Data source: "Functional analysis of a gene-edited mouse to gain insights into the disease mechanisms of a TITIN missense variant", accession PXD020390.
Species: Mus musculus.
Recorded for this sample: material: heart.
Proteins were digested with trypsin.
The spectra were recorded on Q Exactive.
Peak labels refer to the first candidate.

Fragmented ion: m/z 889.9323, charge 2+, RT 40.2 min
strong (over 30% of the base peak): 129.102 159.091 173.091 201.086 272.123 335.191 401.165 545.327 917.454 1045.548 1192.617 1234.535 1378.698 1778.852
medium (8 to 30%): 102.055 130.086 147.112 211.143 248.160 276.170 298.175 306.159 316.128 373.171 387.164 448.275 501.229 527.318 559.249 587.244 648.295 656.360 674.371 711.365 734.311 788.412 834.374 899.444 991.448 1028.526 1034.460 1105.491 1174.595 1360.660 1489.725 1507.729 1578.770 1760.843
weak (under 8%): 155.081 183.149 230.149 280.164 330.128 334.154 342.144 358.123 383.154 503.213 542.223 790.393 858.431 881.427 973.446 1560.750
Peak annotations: 545.327 y5, 1778.852 parent, 1192.617 y10, 201.086 b2, 1045.548 y9, 917.454 y8, 1378.698 y11, 335.191 y3, 272.123 b3, 401.165 b4, 1234.535 b10, 129.102 y1-18, 159.091 Imm-W, 173.091 a2, 1578.770 y13, 248.160 y2, 788.412 y7, 147.112 y1, 587.244 b5, 387.164 AEW internal, 559.249 a5, 899.444 y8-18, 1507.729 y12, 734.311 b6, 1489.725 y12-18, 130.086 y1-17, 991.448 b8, 373.171 a4, 656.360 y6-18, 527.318 y5-18, 674.371 y6, 1105.491 b9, 276.170 FK internal, 102.055 Imm-E, 1028.526 y9-17, 306.159 WF-28 internal, 211.143 PL internal, 448.275 y4, 501.229 KENE internal, 298.175 PLS internal, 316.128 EW internal, 183.149 PL-28 internal, 330.128 EAE internal, 230.149 y2-18, 280.164 PLS-18 internal, 973.446 b8-18, 383.154 b4-18, 334.154 WF internal
Best candidate: AEAEWFKENEPLSTK
Confidence: 99%
Alternative assignments: none
PTMs: none; Elemental formula: C80H119N19O27; Theoretical neutral mass: 1777.8523 Da; Error: -1.3 ppm; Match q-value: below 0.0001; Precursor neutral mass: 1777.850 Da; Residues the ladder does not order: A1-E2